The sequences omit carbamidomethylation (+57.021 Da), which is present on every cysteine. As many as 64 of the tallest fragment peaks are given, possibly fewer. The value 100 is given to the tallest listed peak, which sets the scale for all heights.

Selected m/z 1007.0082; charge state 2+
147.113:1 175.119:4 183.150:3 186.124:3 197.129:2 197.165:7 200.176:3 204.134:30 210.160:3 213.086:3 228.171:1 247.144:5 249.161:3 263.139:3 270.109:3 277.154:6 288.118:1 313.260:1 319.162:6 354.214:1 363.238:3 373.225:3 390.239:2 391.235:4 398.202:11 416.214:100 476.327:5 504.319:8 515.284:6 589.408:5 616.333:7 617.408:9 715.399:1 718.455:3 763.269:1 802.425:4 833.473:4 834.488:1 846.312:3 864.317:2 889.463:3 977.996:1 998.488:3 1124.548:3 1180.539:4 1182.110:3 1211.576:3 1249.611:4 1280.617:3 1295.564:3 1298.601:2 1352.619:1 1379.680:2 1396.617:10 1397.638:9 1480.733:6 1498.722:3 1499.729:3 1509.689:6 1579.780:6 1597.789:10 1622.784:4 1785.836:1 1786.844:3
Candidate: KVYLLTDCMSSVTVPDGK 0.99
PTMs: only the fixed ones
Elemental formula: C87H145N21O29S2
Monoisotopic mass: 2011.9959 Da
Share of listed intensity explained: 87%
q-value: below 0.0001
Species: Myxococcus xanthus
Measured neutral mass: 2012.002 Da
Annotated peaks: 147.113 = y1, 186.124 = y2-18, 197.129 = int(VP), 200.176 = a2, 204.134 = y2, 210.160 = b2-18, 213.086 = int(PD), 228.171 = b2, 249.161 = int(YL-28), 263.139 = int(VY), 270.109 = int(PDG), 277.154 = int(YL), 319.162 = y3, 363.238 = a3, 373.225 = b3-18, 390.239 = int(YLL), 391.235 = b3, 398.202 = y4-18, 416.214 = y4, 476.327 = a4, 504.319 = b4, 515.284 = y5, 589.408 = a5, 616.333 = y6, 617.408 = b5, 715.399 = y7, 718.455 = b6, 802.425 = y8, 833.473 = b7, 889.463 = y9, 998.488 = precursor-17^2+, 1124.548 = b9, 1180.539 = y11, 1211.576 = b10, 1280.617 = b11-18, 1295.564 = y12, 1298.601 = b11, 1379.680 = b12-18, 1396.617 = y13, 1480.733 = b13-18, 1498.722 = b13, 1499.729 = b13 M+1, 1509.689 = y14, 1579.780 = b14-18, 1597.789 = b14, 1622.784 = y15, 1785.836 = y16, 1786.844 = y16 M+1

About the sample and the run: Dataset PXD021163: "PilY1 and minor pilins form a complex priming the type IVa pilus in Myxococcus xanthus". The origin of the sample is Myxococcus xanthus DK 1622. The sample: strain: DK1622 derivative. Digest: trypsin. Measurements were performed with Q Exactive as the instrument.